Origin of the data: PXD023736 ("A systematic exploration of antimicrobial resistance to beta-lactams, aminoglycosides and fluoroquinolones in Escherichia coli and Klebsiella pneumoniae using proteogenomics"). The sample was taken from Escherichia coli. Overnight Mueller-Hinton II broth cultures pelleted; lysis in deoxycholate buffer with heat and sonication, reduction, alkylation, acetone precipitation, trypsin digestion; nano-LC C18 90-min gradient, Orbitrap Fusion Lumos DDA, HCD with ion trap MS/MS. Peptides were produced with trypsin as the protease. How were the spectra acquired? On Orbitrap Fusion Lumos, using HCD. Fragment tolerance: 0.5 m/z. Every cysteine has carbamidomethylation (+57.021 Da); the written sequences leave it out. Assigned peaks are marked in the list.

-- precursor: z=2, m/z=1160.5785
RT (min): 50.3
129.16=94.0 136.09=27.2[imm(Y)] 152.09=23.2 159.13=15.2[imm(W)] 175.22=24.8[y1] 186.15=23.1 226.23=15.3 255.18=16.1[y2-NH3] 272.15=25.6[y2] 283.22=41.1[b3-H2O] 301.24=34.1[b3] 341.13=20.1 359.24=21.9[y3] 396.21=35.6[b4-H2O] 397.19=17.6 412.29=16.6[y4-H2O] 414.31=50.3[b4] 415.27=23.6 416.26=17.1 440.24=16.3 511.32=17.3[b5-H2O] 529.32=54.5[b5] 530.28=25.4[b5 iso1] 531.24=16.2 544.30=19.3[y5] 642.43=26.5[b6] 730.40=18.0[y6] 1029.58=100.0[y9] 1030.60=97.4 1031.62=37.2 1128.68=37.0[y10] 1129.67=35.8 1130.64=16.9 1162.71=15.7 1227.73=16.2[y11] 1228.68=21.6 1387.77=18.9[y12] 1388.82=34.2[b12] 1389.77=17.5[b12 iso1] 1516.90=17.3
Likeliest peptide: DGKIDLYQCVVPTTWNASPR [99%]
Modifications: only the fixed ones
Elemental formula: C102H158N28O32S
Monoisotopic mass: 2319.1318 Da
Error: +4.6 ppm
Matched intensity: 58%
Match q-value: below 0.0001
Protein: Hydrogenase-1 large chain (hyaB, P0ACD8)
Measured neutral mass: 2319.142 Da
Stretches of unproven order: D1-K3, Y7-Q8, N16-A17